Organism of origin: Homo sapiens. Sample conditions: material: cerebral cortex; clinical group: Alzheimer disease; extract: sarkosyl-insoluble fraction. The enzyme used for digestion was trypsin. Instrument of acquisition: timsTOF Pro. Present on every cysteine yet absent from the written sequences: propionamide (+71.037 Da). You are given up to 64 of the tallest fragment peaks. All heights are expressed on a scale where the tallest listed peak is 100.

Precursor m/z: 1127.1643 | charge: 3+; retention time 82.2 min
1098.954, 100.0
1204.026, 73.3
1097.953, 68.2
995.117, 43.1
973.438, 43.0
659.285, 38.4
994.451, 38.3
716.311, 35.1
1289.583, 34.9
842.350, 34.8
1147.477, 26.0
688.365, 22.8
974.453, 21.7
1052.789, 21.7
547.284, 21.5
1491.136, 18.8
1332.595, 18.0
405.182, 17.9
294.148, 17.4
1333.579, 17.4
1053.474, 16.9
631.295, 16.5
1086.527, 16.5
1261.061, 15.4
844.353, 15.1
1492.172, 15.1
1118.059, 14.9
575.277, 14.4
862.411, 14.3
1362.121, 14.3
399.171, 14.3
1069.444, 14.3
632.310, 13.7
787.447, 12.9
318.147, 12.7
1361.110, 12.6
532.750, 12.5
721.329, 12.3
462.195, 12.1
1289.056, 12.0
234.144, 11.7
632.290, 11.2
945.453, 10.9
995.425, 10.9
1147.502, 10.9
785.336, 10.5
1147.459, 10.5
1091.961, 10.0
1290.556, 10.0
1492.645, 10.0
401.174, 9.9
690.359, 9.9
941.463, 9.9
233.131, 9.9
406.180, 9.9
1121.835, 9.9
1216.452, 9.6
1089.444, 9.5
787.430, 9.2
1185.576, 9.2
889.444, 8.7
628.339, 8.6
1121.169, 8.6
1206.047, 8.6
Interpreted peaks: y5 632.310; y7 889.444; y18++ 1069.444; y19++ 1097.953; y20++ 1147.477; y21++ 1204.026; y23++ 1289.056; y24++ 1332.595; y25++ 1361.110; y27++ 1491.136; y27+++ 994.451; b3 399.171; b5 659.285; b6 716.311; b9 973.438; b10 1086.527; b11 1185.576; y10-NH3 1290.556; y19-NH3++ 1089.444; b7-H2O 785.336; b8-H2O 842.350; a9 945.453; precursor-H2O+++ 1121.169; int. PYG 318.147; int. PYGSG 462.195
Leading candidate: [Gln->pyro-Glu]-QICPYGSGIIVGPDDSAVDMDECKEPDVCK
Match confidence: fairly high
Mass error: -1.6 ppm; Backbone bonds with an ion: 10 of 29; Protein match: Fibrillin-1 (FBN1, P35555); Neutral mass: 3378.471 Da